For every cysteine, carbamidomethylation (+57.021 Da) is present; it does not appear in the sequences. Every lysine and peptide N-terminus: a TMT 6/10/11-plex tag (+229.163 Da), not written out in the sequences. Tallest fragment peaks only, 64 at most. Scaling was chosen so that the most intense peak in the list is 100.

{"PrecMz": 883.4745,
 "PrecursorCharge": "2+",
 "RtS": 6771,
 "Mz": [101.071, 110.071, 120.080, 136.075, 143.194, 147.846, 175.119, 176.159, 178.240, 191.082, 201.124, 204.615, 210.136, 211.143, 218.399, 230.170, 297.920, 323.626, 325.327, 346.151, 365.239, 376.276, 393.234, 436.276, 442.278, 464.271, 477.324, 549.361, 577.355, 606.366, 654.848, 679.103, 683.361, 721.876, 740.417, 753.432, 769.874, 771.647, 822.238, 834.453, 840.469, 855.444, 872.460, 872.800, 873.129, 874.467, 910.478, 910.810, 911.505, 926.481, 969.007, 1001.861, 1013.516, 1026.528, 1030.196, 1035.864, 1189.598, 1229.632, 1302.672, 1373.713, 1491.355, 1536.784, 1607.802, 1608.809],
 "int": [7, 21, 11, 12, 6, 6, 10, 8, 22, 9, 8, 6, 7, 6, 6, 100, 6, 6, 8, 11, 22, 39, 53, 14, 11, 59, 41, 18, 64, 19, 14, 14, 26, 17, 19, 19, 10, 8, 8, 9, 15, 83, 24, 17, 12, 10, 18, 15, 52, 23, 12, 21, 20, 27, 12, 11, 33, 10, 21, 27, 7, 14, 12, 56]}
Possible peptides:
- YALYDASFETK, 0.99
Modifications: only the fixed ones
Formula: C77[13C]8H126N14[15N]2O24
Calculated mass: 1764.9340 Da
Explained intensity: 61%
Bond coverage: 10 of 10
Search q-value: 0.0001
Protein: ADF-H domain-containing protein (DSTN, A0ABI7VVZ3)
Protein positions: 99-109
Protein's organism: Felis catus
Neutral mass: 1764.934 Da
Stretches of unproven order: none
Peak identities: 376.28 y1, 477.32 y2, 606.37 y3, 753.43 y4, 840.47 y5, 911.51 y6, 1026.53 y7, 1189.60 y8, 1302.67 y9, 1373.71 y10, 393.23 b1, 464.27 b2, 577.36 b3, 740.42 b4, 855.44 b5, 926.48 b6, 1013.52 b7, 365.24 a1, 436.28 a2, 549.36 a3, 874.47 p-H2O²⁺, 120.08 immonium F, 136.08 immonium Y, 230.17 cleaved tag

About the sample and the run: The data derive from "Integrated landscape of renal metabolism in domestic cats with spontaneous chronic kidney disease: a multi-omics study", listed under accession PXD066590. Taxonomy: Felis catus. Sample details: material: kidney medulla. Digestion: trypsin. Instrument used: Orbitrap Fusion Lumos.